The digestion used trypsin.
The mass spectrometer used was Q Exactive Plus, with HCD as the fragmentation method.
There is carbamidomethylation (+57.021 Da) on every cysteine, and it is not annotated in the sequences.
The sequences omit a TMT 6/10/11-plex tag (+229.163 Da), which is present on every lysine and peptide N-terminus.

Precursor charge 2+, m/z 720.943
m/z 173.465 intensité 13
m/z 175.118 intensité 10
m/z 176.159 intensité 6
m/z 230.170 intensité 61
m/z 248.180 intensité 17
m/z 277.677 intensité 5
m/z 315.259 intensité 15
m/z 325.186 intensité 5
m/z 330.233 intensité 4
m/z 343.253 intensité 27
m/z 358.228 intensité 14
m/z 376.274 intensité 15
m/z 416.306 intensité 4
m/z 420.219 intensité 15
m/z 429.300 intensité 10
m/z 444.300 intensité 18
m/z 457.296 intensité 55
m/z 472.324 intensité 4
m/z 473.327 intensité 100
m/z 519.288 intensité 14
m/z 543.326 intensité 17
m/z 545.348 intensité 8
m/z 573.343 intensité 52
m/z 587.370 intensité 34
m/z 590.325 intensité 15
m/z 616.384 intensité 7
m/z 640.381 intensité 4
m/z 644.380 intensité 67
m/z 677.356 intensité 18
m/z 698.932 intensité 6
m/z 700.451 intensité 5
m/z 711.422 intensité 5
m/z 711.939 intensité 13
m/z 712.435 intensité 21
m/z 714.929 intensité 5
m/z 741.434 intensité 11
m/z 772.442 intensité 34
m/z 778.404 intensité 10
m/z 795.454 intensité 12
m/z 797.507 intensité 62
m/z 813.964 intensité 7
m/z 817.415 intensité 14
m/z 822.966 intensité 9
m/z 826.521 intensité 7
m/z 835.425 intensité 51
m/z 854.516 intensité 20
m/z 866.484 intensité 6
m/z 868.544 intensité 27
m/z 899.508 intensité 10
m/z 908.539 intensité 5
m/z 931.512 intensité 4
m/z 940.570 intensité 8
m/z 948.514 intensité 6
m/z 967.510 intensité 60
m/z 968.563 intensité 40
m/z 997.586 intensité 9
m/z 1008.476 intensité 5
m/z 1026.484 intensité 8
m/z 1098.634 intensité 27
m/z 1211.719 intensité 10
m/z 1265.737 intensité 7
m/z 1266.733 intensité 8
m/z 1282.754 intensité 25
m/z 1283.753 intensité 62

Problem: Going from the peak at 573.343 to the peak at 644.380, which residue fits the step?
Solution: A difference of 71.037 is observed; it matches alanine (A), residue mass 71.037.

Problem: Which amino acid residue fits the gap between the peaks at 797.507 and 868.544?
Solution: Between the peaks lies a gap of 71.037, matching alanine (A), for which the residue mass is 71.037.

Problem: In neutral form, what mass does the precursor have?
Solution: M = (m/z − 1.00728) × 2 = 1439.871 Da.

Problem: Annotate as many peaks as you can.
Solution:
mz,ion
230.17,intact tag
315.26,a1
325.19,internal-PIN
343.25,b1
376.27,y1
416.31,a2
444.30,b2
473.33,y2
545.35,a3
573.34,b3
587.37,y3
616.38,a4
644.38,b4
700.45,y4
711.94,parent-H2O 2+
712.44,parent-NH3 2+
741.43,b5
797.51,y5
826.52,a6
854.52,b6
868.54,y6
940.57,a7
968.56,b7
997.59,y7
1098.63,y8

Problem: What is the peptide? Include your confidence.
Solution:
* LTEAPINPK (99%)

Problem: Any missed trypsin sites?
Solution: None present.

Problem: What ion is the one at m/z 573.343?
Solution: At m/z 573.343: b3, corresponding to the first 3 residues (LTE), charge 1+.

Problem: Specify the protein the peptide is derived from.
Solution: Actin (CTHT_0062070, G0SE15, Chaetomium thermophilum), residues 105 to 113.

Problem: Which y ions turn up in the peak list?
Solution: y1, y2, y3, y4, y5, y6, y7 and y8.